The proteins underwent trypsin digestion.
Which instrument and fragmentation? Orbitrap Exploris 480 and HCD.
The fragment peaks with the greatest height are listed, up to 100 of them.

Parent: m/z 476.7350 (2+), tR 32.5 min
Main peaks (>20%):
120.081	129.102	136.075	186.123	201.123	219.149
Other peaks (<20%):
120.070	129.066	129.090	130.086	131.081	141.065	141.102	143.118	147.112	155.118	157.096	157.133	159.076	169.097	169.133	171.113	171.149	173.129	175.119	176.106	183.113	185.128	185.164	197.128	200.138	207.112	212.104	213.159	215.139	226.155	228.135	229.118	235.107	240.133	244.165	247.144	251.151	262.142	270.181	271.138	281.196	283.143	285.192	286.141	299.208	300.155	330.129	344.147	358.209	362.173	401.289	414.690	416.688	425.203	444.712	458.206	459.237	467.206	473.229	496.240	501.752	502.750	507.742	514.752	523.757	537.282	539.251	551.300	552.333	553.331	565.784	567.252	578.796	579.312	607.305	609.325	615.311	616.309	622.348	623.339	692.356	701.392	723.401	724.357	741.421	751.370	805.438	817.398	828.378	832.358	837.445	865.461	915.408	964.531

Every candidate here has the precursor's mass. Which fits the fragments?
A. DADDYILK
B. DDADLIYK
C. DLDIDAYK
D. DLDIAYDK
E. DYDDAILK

The answer is D, DLDIAYDK. The number of matched b and y ions is 2 for A, 2 for B, 7 for C, 9 for D and 2 for E.

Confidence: firm
Assigned peaks: 147.112 is y1, 262.142 is y2, 425.203 is y3, 496.240 is y4, 609.325 is y5, 724.357 is y6, 837.445 is y7, 229.118 is b2, 344.147 is b3, 129.102 is y1-18, 130.086 is y1-17, 201.123 is a2, 300.155 is internal DIA, 136.075 is Y immonium